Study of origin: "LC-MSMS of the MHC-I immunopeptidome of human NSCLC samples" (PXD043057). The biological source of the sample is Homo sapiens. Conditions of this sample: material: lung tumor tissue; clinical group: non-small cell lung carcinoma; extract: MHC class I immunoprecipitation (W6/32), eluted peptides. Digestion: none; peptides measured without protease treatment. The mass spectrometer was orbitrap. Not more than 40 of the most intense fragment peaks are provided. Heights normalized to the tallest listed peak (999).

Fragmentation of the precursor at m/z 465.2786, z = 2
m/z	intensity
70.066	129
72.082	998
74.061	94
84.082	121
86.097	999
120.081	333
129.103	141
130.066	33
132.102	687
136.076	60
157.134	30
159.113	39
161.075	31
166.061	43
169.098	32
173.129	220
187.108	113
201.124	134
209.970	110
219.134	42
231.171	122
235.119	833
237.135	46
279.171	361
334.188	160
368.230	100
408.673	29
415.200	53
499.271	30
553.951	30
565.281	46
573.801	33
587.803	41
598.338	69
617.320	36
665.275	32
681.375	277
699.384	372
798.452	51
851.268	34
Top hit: APKVCVTVL (very strong, 99%)
Molecular formula: C42H76N10O11S
Precursor mass error: +1.2 ppm
Bond coverage: 5 of 8
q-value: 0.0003
Protein match: Signal-induced proliferation-associated protein 1 (SIPA1, Q96FS4)
Measured neutral mass: 928.543 Da
Order not shown by the fragments: A1-P2, K3-C5
Assigned peaks:
132.10	y1+
231.17	y2+
169.10	b2+
499.27	b5+
598.34	b6+
699.38	b7+
798.45	b8+
681.38	b7-H2O+
173.13	internal-VT-CO
201.12	internal-VT
70.07	imm P
72.08	imm V
74.06	imm T
84.08	imm K-NH3
86.10	imm L/I